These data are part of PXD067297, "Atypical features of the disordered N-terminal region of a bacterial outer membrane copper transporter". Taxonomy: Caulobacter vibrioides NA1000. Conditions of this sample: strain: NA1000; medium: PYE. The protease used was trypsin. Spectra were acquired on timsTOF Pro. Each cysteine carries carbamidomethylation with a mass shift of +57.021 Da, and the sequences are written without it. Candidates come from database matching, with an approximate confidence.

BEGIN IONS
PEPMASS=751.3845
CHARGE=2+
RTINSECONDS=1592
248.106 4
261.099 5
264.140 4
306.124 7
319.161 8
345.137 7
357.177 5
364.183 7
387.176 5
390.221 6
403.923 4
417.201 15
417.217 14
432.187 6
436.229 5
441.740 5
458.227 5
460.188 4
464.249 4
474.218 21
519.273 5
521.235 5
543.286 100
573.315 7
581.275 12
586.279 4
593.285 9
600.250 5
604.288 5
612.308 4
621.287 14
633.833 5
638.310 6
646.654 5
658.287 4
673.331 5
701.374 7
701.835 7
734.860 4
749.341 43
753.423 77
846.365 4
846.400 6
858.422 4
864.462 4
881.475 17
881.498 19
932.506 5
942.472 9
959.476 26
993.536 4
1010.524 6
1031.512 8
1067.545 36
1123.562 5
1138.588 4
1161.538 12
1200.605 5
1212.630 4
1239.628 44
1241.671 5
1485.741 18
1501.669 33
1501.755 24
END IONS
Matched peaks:
* 543.286 = y5
* 753.423 = y7
* 881.475 = y8
* 1010.524 = y9
* 1067.545 = y10
* 1138.588 = y11
* 1239.628 = y12
* 364.183 = b3
* 621.287 = b6
* 749.341 = b7
* 846.400 = b8
* 959.476 = b9
* 1212.630 = b12
* 864.462 = y8-NH3
* 417.217 = b4-H2O
* 942.472 = b9-NH3
* 1501.755 = prec
Proposed peptides:
- VYTAGEQPIPGVDR 99%
Modifications: none; Calculated monoisotopic mass: 1500.7573 Da; Precursor mass error: -1.9 ppm; Intensity explained: 56%; Bond coverage: 9 of 13; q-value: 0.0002; Observed mass: 1500.754 Da; Peptide ends: one end was not made by the enzyme; Order not shown by the fragments: V1-Y2, P10-V12, D13-R14